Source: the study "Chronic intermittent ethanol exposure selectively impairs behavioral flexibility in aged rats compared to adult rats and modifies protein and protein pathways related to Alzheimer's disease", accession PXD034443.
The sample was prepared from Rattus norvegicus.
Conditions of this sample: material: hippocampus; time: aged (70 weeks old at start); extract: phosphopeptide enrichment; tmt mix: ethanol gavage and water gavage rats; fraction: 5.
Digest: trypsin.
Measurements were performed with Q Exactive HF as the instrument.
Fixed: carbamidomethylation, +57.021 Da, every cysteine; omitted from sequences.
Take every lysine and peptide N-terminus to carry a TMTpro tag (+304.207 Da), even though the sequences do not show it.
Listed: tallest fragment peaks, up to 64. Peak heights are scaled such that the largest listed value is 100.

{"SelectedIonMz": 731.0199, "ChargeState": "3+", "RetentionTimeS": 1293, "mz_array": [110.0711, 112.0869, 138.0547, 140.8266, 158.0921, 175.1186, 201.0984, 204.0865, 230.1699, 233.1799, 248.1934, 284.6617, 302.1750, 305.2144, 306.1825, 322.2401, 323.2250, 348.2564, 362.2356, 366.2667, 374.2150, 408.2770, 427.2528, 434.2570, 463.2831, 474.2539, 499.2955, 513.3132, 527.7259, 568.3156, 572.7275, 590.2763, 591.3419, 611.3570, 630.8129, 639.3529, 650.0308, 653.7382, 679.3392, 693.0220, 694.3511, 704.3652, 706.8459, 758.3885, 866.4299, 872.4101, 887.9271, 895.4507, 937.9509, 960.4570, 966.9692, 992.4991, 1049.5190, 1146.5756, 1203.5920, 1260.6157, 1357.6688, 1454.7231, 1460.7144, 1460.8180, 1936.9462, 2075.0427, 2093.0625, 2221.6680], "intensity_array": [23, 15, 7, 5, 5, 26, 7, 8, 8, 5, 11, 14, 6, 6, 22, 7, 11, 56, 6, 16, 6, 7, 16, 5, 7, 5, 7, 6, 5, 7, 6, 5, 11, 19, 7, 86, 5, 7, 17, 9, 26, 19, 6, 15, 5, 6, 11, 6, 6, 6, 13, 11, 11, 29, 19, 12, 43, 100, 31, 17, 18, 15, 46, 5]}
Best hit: GHS(ph)APPGGPGPHQQQAGAR
Assignment confidence: 99%
PTMs: phosphorylation on S3
Molecular formula: C83[13C]7H141N30[15N]2O30P
Monoisotopic mass: 2190.0405 Da
Explained intensity: 49%
From protein: Similar to RIKEN cDNA 2010107G23 (Predicted), isoform CRA_a (Fam241b, F7EPJ6)
Measured neutral mass: 2190.038 Da
Peak identities:
imm H: 110.07
imm R-NH3: 112.09
y(1)-NH3: 158.09
y(1): 175.12
b(3)-H3PO4²⁺: 284.66
intact tag: 305.21
b(1): 362.24
y(4): 374.22
b(8)-H3PO4²⁺: 474.25
b(2): 499.30
b(3)-H3PO4: 568.32
y(13)²⁺: 630.81
b(4)-H3PO4: 639.35
y(14)²⁺: 679.34
y(7): 758.39
y(18)-H3PO4²⁺: 866.43
y(8): 895.45
y(9): 992.50
y(10): 1049.52
y(11): 1146.58
y(12): 1203.59
y(13): 1260.62
y(14): 1357.67
y(15): 1454.72